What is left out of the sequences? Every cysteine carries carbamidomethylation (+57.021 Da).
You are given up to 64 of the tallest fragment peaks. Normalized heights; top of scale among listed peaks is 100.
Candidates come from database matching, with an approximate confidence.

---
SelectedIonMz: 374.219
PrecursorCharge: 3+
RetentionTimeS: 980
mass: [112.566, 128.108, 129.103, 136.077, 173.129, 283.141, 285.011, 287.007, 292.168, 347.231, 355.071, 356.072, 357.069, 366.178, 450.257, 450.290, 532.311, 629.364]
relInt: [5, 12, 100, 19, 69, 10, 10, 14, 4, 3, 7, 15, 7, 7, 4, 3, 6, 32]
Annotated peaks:
- y3^2 +VVK, 173.129
- b2 +KY, 292.168
- y1-18, 129.103
- Y immonium, 136.077
Plausible peptides:
1. KYNLQEVVK: 0.80
2. something else: 0.20

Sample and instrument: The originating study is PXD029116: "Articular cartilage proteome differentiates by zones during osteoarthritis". The sample is from Homo sapiens. Conditions of this sample: material: articular cartilage; extract: superficial zone. Proteins were digested with trypsin. Instrument for these spectra: Q Exactive.